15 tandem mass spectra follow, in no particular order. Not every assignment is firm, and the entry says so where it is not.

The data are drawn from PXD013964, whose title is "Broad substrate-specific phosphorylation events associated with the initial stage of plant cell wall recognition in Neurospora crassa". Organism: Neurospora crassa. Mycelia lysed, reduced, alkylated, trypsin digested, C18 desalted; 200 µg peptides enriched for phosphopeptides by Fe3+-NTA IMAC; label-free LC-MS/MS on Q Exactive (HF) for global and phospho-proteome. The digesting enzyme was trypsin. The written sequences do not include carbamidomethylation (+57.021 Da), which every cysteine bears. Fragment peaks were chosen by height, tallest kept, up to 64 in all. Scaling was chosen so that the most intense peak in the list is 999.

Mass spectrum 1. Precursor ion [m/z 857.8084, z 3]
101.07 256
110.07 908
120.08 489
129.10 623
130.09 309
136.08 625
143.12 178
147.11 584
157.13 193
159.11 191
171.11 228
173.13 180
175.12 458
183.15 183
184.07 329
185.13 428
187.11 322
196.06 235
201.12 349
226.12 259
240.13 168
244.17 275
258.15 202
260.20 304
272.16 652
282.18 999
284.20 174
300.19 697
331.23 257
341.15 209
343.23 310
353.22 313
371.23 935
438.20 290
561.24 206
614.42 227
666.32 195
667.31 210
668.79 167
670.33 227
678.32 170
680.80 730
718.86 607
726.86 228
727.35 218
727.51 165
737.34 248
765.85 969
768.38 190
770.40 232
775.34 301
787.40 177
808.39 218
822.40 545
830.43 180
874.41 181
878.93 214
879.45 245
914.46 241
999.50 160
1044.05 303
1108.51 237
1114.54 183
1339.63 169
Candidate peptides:
1. VSIAIPPHNDVDVYAHDIGLIAIK isolated at M+1 [0.90]
Assigned peaks:
m/z 110.07: immonium H
m/z 129.10: y1-H2O+
m/z 130.09: y1-NH3+
m/z 136.08: immonium Y
m/z 147.11: y1+
m/z 159.11: a2+
m/z 187.11: b2+
m/z 260.20: y2+
m/z 272.16: internal-SIA
m/z 282.18: b3-H2O+
m/z 284.20: internal-IGL
m/z 300.19: b3+
m/z 331.23: y3+
m/z 343.23: a4+
m/z 353.22: b4-H2O+
m/z 371.23: b4+
m/z 561.24: internal-PPHND
m/z 614.42: y6+
m/z 727.51: y7+
m/z 787.40: b15-H2O++
m/z 1044.05: y19++

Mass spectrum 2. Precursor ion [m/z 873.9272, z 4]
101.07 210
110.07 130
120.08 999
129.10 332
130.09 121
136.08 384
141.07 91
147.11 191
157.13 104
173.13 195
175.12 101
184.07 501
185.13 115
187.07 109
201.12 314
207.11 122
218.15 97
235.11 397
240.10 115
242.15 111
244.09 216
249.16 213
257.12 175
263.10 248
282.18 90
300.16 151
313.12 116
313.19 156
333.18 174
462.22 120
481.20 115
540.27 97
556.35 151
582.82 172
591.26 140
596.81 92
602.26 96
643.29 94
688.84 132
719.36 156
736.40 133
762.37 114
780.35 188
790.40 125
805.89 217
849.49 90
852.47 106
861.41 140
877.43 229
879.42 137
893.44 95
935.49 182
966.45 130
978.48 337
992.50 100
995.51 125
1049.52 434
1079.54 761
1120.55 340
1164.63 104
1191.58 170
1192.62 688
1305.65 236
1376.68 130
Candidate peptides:
1. ISVGIEHIDDIIADFDQSFANAAATSAKEEGEK isolated at M+1 [0.95]
Assigned peaks:
m/z 101.07: immonium Q
m/z 110.07: immonium H
m/z 120.08: immonium F
m/z 129.10: y1-H2O+
m/z 130.09: y1-NH3+
m/z 147.11: y1+
m/z 157.13: internal-IA-CO
m/z 173.13: a2+
m/z 185.13: internal-IA
m/z 187.07: internal-AD
m/z 201.12: b2+
m/z 207.11: internal-SF-CO
m/z 235.11: internal-SF
m/z 244.09: internal-DQ
m/z 257.12: internal-ANA
m/z 263.10: internal-DF
m/z 282.18: b3-H2O+
m/z 300.16: internal-GIE
m/z 333.18: y3+
m/z 462.22: y4+
m/z 481.20: internal-HIDD
m/z 540.27: b10++
m/z 591.26: y5+
m/z 596.81: b11++
m/z 688.84: y14++
m/z 719.36: y6+
m/z 736.40: b7+
m/z 762.37: y15++
m/z 790.40: y7+
m/z 805.89: y16++
m/z 849.49: b8+
m/z 861.41: y17-NH3++
m/z 877.43: y8+
m/z 978.48: y9+
m/z 1049.52: y10+
m/z 1079.54: b10+
m/z 1120.55: y11+
m/z 1164.63: a11+
m/z 1191.58: y12+
m/z 1192.62: b11+
m/z 1305.65: y13+
m/z 1376.68: y14+

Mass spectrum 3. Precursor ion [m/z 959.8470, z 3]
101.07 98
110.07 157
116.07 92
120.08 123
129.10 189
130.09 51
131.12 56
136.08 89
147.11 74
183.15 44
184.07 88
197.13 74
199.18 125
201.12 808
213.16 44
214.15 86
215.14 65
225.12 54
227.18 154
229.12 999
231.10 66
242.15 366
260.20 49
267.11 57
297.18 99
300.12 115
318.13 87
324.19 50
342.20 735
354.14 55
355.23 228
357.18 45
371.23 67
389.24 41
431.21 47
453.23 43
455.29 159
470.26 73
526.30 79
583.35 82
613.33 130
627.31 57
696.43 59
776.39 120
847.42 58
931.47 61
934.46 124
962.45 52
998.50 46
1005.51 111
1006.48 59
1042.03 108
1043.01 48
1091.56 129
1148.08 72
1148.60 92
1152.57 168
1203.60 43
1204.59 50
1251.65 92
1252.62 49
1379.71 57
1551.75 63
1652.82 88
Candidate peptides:
1. DIILQIVSSE[Methyl]ITGDKVFASAYSHELK [0.80]
2. DIILQIVSSEITGD[Methyl]KVFASAYSHELK [0.05]
Assigned peaks for the leading candidate:
m/z 101.07: immonium Q
m/z 110.07: immonium H
m/z 120.08: immonium F
m/z 129.10: y1-H2O+
m/z 130.09: y1-NH3+
m/z 136.08: immonium Y
m/z 147.11: y1+
m/z 197.13: internal-IT-H2O
m/z 199.18: internal-II-CO
m/z 201.12: a2+
m/z 213.16: internal-IV
m/z 214.15: internal-LQ-CO
m/z 215.14: internal-IT
m/z 227.18: internal-II
m/z 229.12: b2+
m/z 231.10: internal-SE[Methyl]
m/z 242.15: internal-LQ
m/z 260.20: y2+
m/z 267.11: internal-HE
m/z 300.12: internal-SSE[Methyl]-H2O
m/z 318.13: internal-SSE[Methyl]
m/z 324.19: b3-H2O+
m/z 342.20: b3+
m/z 354.14: internal-SHE
m/z 355.23: internal-ILQ
m/z 371.23: y3-H2O+
m/z 389.24: y3+
m/z 431.21: internal-SSE[Methyl]I
m/z 455.29: b4+
m/z 526.30: y4+
m/z 583.35: b5+
m/z 613.33: y5+
m/z 696.43: b6+
m/z 776.39: y6+
m/z 847.42: y7+
m/z 934.46: y8+
m/z 998.50: y18++
m/z 1005.51: y9+
m/z 1042.03: y19++
m/z 1091.56: y20++
m/z 1148.08: y21++
m/z 1152.57: y10+
m/z 1203.60: y22-NH3++
m/z 1251.65: y11+
m/z 1379.71: y12+
m/z 1551.75: y14+
m/z 1652.82: y15+

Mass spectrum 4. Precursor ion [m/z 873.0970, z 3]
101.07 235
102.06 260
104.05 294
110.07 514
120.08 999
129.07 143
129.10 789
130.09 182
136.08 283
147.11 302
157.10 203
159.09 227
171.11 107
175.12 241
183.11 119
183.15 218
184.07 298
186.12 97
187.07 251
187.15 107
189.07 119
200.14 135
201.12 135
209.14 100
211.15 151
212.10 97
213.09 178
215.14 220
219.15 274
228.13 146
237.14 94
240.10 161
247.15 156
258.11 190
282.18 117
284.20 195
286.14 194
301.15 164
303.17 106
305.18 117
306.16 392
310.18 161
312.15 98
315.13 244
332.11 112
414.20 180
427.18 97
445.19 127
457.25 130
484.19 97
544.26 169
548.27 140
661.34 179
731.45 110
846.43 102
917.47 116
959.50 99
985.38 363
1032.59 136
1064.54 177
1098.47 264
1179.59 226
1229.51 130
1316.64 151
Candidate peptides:
1. VGEQVDDTLVMLHGYGAGLGFFYK isolated at M+1 [0.90]
Assigned peaks:
m/z 101.07: immonium Q
m/z 102.06: immonium E
m/z 104.05: immonium M
m/z 110.07: immonium H
m/z 120.08: immonium F
m/z 129.10: a2+
m/z 130.09: y1-NH3+
m/z 136.08: immonium Y
m/z 147.11: y1+
m/z 157.10: b2+
m/z 228.13: internal-GLG
m/z 286.14: b3+
m/z 310.18: y2+
m/z 315.13: internal-GEQ
m/z 332.11: internal-DDT
m/z 414.20: b4+
m/z 445.19: internal-DDTL
m/z 457.25: y3+
m/z 959.50: y9+
m/z 1179.59: y11+
m/z 1316.64: y12+

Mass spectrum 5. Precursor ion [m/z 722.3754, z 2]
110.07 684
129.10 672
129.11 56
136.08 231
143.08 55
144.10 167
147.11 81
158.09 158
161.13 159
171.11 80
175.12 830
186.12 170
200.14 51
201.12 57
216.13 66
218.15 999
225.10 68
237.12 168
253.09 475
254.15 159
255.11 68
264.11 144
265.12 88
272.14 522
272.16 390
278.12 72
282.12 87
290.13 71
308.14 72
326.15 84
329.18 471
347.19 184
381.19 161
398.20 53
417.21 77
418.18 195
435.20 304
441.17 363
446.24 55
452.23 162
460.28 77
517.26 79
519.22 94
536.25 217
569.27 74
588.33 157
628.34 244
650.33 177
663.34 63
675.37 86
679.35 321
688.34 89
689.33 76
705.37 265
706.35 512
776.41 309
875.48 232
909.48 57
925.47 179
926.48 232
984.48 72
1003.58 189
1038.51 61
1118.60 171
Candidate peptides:
1. STHDKVTSGALEGK[Methyl] [0.15]
2. STHDKVTSGALE[Methyl]GK [0.10]
Assigned peaks for the leading candidate:
m/z 110.07: immonium H
m/z 144.10: y1-NH3+
m/z 161.13: y1+
m/z 200.14: y2-H2O+
m/z 201.12: y2-NH3+
m/z 218.15: y2+
m/z 308.14: b3-H2O+
m/z 326.15: b3+
m/z 329.18: y3-H2O+
m/z 347.19: y3+
m/z 381.19: internal-HDK
m/z 441.17: b4+
m/z 460.28: y4+
m/z 569.27: b5+
m/z 588.33: y6+
m/z 628.34: y12++
m/z 650.33: b6-H2O+
m/z 675.37: y7+
m/z 776.41: y8+
m/z 875.48: y9+
m/z 984.48: b10+
m/z 1003.58: y10+
m/z 1118.60: y11+

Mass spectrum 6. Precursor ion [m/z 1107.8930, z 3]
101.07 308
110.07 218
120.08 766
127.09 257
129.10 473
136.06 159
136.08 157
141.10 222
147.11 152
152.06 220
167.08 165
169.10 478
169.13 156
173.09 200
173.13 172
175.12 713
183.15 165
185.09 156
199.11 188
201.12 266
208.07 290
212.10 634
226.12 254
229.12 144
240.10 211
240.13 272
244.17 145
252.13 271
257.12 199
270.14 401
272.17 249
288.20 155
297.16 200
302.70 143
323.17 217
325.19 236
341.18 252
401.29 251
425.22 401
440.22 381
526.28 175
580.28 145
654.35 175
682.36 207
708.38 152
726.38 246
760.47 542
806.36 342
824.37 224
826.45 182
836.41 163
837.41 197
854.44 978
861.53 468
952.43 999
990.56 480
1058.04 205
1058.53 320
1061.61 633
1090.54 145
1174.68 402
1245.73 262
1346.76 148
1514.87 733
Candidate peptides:
1. RANT[Phospho]TTVQPNLDGTQQPATALAETPYVIIR isolated at M+2 [0.50]
2. RANTT[Phospho]TVQPNLDGTQQPATALAETPYVIIR isolated at M+2 [0.30]
3. RANTTT[Phospho]VQPNLDGTQQPATALAETPYVIIR isolated at M+2 [0.15]
Assigned peaks for the leading candidate:
m/z 101.07: immonium Q
m/z 136.08: immonium Y
m/z 141.10: internal-PA-CO
m/z 169.10: internal-PA
m/z 173.09: internal-AT
m/z 173.13: internal-TV-CO
m/z 175.12: y1+
m/z 199.11: internal-TP
m/z 201.12: internal-TV
m/z 212.10: internal-PN
m/z 226.12: internal-QP
m/z 229.12: internal-LD
m/z 252.13: internal-PAT-H2O
m/z 257.12: internal-QQ
m/z 270.14: internal-PAT
m/z 288.20: y2+
m/z 297.16: internal-QPA
m/z 325.19: internal-VQP
m/z 341.18: internal-PATA
m/z 401.29: y3+
m/z 425.22: b4-H3PO4+
m/z 440.22: internal-PNLD
m/z 526.28: b5-H3PO4+
m/z 726.38: b7-H3PO4+
m/z 760.47: y6+
m/z 806.36: b7-H2O+
m/z 824.37: b7+
m/z 854.44: b8-H3PO4+
m/z 861.53: y7+
m/z 952.43: b8+
m/z 990.56: y8+
m/z 1061.61: y9+
m/z 1174.68: y10+
m/z 1245.73: y11+
m/z 1346.76: y12+
m/z 1514.87: y14+

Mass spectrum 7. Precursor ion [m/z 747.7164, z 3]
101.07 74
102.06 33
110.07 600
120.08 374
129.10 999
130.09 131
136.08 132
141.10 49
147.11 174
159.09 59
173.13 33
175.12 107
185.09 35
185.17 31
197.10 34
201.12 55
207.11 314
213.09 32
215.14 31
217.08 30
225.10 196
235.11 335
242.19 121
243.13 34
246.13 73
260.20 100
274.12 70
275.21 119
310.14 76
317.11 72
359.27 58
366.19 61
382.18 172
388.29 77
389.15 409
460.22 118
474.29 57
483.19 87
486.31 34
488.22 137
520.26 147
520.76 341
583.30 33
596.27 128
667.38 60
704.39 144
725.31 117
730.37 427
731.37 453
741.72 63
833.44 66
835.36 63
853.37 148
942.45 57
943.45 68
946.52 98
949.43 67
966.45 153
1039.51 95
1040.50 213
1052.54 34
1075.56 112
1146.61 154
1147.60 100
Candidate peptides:
1. HSEELEQLKAELESGGDLKK isolated at M+1 [0.99]
Assigned peaks:
m/z 101.07: immonium Q
m/z 102.06: immonium E
m/z 110.07: immonium H
m/z 129.10: y1-H2O+
m/z 130.09: y1-NH3+
m/z 147.11: y1+
m/z 197.10: a2+
m/z 225.10: b2+
m/z 275.21: y2+
m/z 317.11: internal-SGGD
m/z 388.29: y3+
m/z 483.19: b4+
m/z 583.30: b10++
m/z 596.27: b5+
m/z 704.39: y7+
m/z 725.31: b6+
m/z 741.72: parent-NH3+++
m/z 833.44: y8+
m/z 835.36: b7-H2O+
m/z 853.37: b7+
m/z 946.52: y9+
m/z 949.43: b8-NH3+
m/z 966.45: b8+
m/z 1075.56: y10+
m/z 1146.61: y11+

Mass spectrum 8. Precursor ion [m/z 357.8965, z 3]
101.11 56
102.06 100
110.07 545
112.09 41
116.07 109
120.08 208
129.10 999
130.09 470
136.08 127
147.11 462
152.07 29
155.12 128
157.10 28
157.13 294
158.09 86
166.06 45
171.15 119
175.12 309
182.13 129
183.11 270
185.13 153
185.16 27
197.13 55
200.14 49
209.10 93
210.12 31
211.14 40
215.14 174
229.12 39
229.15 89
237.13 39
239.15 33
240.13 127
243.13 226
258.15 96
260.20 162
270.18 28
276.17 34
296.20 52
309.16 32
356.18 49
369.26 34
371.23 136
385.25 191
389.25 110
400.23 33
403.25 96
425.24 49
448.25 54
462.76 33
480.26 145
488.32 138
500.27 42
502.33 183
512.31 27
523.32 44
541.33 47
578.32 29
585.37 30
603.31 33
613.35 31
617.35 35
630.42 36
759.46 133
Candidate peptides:
1. KALEKVE[Methyl]LK [0.85]
Assigned peaks:
m/z 101.11: a1+
m/z 102.06: immonium E
m/z 129.10: y1-H2O+
m/z 130.09: y1-NH3+
m/z 147.11: y1+
m/z 182.13: b2-H2O+
m/z 183.11: b2-NH3+
m/z 200.14: b2+
m/z 260.20: y2+
m/z 296.20: b3-NH3+
m/z 371.23: y6-H2O++
m/z 385.25: y3-H2O+
m/z 403.25: y3+
m/z 425.24: b4-NH3+
m/z 500.27: internal-EKVE[Methyl]
m/z 502.33: y4+
m/z 630.42: y5+
m/z 759.46: y6+

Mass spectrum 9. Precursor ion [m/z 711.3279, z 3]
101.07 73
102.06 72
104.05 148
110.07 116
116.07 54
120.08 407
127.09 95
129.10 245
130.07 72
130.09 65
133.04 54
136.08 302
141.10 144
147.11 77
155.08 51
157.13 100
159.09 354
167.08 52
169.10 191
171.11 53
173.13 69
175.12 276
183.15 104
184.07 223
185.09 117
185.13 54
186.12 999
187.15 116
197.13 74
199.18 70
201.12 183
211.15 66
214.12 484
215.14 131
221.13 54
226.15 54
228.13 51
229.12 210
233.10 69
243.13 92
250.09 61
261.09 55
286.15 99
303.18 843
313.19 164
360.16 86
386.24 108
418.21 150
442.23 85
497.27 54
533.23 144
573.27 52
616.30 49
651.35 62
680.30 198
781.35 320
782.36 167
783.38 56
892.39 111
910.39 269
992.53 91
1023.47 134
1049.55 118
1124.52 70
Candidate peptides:
1. NVVEMMTTTTLETFDDQR isolated at M+1 [0.99]
Assigned peaks:
m/z 101.07: immonium Q
m/z 102.06: immonium E
m/z 104.05: immonium M
m/z 120.08: immonium F
m/z 175.12: y1+
m/z 186.12: a2+
m/z 187.15: internal-TL-CO
m/z 197.13: internal-TL-H2O
m/z 201.12: internal-VE-CO
m/z 214.12: b2+
m/z 215.14: internal-TL
m/z 229.12: internal-VE
m/z 233.10: internal-MT
m/z 243.13: internal-LE
m/z 261.09: internal-EM
m/z 286.15: y2-NH3+
m/z 303.18: y2+
m/z 313.19: b3+
m/z 360.16: internal-VEM
m/z 418.21: y3+
m/z 442.23: b4+
m/z 533.23: y4+
m/z 573.27: b5+
m/z 680.30: y5+
m/z 781.35: y6+
m/z 892.39: y7-H2O+
m/z 910.39: y7+
m/z 1023.47: y8+
m/z 1124.52: y9+

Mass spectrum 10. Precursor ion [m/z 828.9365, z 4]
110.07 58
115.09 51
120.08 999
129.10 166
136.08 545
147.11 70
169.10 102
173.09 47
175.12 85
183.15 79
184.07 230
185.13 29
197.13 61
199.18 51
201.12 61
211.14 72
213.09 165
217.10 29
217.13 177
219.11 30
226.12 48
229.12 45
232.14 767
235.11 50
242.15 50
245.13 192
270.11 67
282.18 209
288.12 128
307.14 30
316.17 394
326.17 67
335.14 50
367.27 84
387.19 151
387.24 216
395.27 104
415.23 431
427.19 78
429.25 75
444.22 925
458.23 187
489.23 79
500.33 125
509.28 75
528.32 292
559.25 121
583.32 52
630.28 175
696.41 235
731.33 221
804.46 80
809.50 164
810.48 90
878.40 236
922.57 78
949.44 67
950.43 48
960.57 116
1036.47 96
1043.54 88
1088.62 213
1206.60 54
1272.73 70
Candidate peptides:
1. PFAVLPALIPDIKPLYDTYFSAFTADPDGR isolated at M+2 [0.99]
Assigned peaks:
m/z 120.08: immonium F
m/z 136.08: immonium Y
m/z 169.10: internal-PA
m/z 173.09: internal-TA
m/z 175.12: y1+
m/z 183.15: internal-LP-CO
m/z 185.13: internal-AL
m/z 201.12: internal-DI-CO
m/z 211.14: internal-LP
m/z 213.09: internal-PD
m/z 217.10: internal-FS-H2O
m/z 217.13: a2+
m/z 219.11: internal-FA
m/z 229.12: internal-DI
m/z 232.14: y2+
m/z 235.11: internal-FS
m/z 245.13: b2+
m/z 270.11: internal-PDG
m/z 282.18: internal-LPA
m/z 288.12: internal-TAD
m/z 316.17: b3+
m/z 326.17: internal-IPD
m/z 387.24: a4+
m/z 395.27: internal-LPAL
m/z 415.23: b4+
m/z 427.19: y4-NH3+
m/z 444.22: y4+
m/z 489.23: internal-PLYD
m/z 500.33: a5+
m/z 528.32: b5+
m/z 559.25: y5+
m/z 630.28: y6+
m/z 696.41: b7+
m/z 731.33: y7+
m/z 809.50: b8+
m/z 878.40: y8+
m/z 922.57: b9+
m/z 949.44: y9+
m/z 1036.47: y10+

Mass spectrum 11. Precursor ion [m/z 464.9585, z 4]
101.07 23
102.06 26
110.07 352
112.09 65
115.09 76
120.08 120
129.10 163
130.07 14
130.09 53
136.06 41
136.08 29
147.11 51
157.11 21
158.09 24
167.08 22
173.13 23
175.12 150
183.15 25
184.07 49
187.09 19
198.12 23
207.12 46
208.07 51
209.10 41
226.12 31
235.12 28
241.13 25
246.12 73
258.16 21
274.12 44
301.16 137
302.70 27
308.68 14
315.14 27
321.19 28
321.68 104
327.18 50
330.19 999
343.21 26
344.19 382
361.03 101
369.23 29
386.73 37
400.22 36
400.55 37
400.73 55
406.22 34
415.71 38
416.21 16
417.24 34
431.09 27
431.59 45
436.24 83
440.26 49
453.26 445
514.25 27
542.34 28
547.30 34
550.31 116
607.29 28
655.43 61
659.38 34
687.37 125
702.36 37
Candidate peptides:
1. RSGPFGEGRDS[Phospho]PETQR isolated at M+1 [0.45]
2. RSGPFGEGRDSPET[Phospho]QR isolated at M+1 [0.05]
Assigned peaks for the leading candidate:
m/z 101.07: immonium Q
m/z 102.06: immonium E
m/z 112.09: immonium R-NH3
m/z 120.08: immonium F
m/z 157.11: y1-H2O+
m/z 158.09: y1-NH3+
m/z 175.12: y1+
m/z 301.16: b3+
m/z 514.25: y9-H3PO4++
m/z 607.29: y11-H3PO4++

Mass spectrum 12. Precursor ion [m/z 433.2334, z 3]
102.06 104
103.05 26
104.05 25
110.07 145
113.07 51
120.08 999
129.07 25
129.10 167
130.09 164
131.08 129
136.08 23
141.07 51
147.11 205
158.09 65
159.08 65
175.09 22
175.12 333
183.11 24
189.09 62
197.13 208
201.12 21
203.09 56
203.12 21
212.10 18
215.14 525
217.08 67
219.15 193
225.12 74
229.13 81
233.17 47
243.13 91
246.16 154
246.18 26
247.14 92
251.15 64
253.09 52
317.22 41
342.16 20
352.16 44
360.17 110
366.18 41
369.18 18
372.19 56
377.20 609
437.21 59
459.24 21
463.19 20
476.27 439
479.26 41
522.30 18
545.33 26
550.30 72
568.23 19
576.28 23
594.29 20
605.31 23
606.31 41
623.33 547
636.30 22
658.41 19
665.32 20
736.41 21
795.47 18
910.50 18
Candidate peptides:
1. ASEVDHLIDAVK isolated at M+1 [0.90]
Assigned peaks:
m/z 102.06: immonium E
m/z 110.07: immonium H
m/z 129.10: y1-H2O+
m/z 130.09: y1-NH3+
m/z 131.08: a2+
m/z 141.07: b2-H2O+
m/z 147.11: y1+
m/z 159.08: b2+
m/z 246.18: y2+
m/z 317.22: y3+
m/z 369.18: b4-H2O+
m/z 545.33: y5+
m/z 658.41: y6+
m/z 795.47: y7+
m/z 910.50: y8+

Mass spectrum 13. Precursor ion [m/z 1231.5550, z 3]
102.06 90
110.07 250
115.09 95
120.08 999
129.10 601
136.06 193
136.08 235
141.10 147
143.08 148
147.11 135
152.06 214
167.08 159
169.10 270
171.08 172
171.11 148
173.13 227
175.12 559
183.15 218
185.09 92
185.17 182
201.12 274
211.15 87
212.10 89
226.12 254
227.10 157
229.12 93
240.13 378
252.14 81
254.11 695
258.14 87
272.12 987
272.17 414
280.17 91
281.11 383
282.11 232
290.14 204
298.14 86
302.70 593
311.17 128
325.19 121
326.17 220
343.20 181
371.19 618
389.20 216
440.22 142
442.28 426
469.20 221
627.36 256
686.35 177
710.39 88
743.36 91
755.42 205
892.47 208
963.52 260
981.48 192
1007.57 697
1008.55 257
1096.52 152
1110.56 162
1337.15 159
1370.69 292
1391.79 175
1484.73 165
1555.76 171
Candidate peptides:
1. STTVVSEGNPLDESM[Oxidation]S[Phospho]PTAHANPYFAHQGQPGLR isolated at M+1 [0.50]
2. STTVVSEGNPLDES[Phospho]M[Oxidation]SPTAHANPYFAHQGQPGLR isolated at M+1 [0.20]
3. STTVVS[Phospho]EGNPLDESM[Oxidation]SPTAHANPYFAHQGQPGLR isolated at M+1 [0.20]
Assigned peaks for the leading candidate:
m/z 102.06: immonium E
m/z 110.07: immonium H
m/z 120.08: immonium F
m/z 136.08: immonium Y
m/z 171.08: b2-H2O+
m/z 171.11: internal-GL
m/z 173.13: internal-TV-CO
m/z 175.12: y1+
m/z 183.15: internal-PL-CO
m/z 201.12: internal-TV
m/z 211.15: internal-PL
m/z 212.10: internal-NP
m/z 226.12: internal-QP
m/z 229.12: internal-LD
m/z 272.12: b3-H2O+
m/z 290.14: b3+
m/z 326.17: internal-PLD
m/z 371.19: b4-H2O+
m/z 389.20: b4+
m/z 440.22: internal-NPLD
m/z 442.28: y4+
m/z 627.36: y6+
m/z 686.35: b7-H2O+
m/z 743.36: b8-H2O+
m/z 755.42: y7+
m/z 892.47: y8+
m/z 963.52: y9+
m/z 981.48: y18++
m/z 1110.56: y10+
m/z 1370.69: y12+
m/z 1484.73: y13+
m/z 1555.76: y14+

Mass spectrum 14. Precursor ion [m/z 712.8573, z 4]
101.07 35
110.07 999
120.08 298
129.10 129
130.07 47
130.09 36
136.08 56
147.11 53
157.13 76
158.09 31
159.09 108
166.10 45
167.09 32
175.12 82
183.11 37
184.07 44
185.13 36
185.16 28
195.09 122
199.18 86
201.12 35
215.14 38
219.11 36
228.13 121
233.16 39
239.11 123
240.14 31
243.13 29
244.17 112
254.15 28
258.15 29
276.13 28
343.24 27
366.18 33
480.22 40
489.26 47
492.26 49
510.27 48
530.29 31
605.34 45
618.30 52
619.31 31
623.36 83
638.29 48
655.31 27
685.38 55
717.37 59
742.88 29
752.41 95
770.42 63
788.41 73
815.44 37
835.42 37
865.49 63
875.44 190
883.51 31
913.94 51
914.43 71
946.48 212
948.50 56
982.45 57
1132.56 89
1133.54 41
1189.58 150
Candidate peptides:
1. HTATVIFIHGLGDTGHGWASAVEQWR isolated at M+2 [0.99]
Assigned peaks:
m/z 101.07: immonium Q
m/z 110.07: immonium H
m/z 120.08: immonium F
m/z 158.09: y1-NH3+
m/z 159.09: immonium W
m/z 167.09: internal-HG-CO
m/z 175.12: y1+
m/z 183.11: internal-TV-H2O
m/z 195.09: internal-HG
m/z 201.12: internal-TV
m/z 228.13: internal-GLG
m/z 239.11: b2+
m/z 240.14: internal-SAV-H2O
m/z 258.15: internal-SAV
m/z 489.26: y3+
m/z 492.26: b5-H2O+
m/z 510.27: b5+
m/z 530.29: b10-H2O++
m/z 605.34: b6-H2O+
m/z 618.30: y4+
m/z 623.36: b6+
m/z 655.31: y18+++
m/z 717.37: y5+
m/z 752.41: b7-H2O+
m/z 770.42: b7+
m/z 788.41: y6+
m/z 865.49: b8-H2O+
m/z 875.44: y7+
m/z 883.51: b8+
m/z 913.94: y17++
m/z 914.43: y17++ isotope
m/z 946.48: y8+
m/z 982.45: y18++
m/z 1132.56: y9+
m/z 1189.58: y10+

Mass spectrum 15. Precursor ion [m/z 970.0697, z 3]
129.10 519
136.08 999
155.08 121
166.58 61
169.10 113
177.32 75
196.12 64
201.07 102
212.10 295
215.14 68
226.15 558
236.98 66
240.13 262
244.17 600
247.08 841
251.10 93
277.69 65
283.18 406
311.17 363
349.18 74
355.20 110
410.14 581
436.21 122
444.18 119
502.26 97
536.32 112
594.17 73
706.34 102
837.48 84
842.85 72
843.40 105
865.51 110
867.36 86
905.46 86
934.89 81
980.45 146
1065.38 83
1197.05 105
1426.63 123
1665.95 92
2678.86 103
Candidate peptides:
1. MDYVGPQDDHAHDHGHDHHGFEEPK isolated at M+1 [0.90]
Assigned peaks:
m/z 129.10: y1-H2O+
m/z 136.08: immonium Y
m/z 155.08: internal-GP
m/z 226.15: y2-H2O+
m/z 244.17: y2+
m/z 247.08: b2+
m/z 355.20: y3-H2O+
m/z 410.14: b3+
m/z 502.26: y4+
m/z 706.34: y6+
m/z 843.40: y7+
m/z 934.89: y16-H2O++
m/z 980.45: y8+
m/z 1426.63: y12+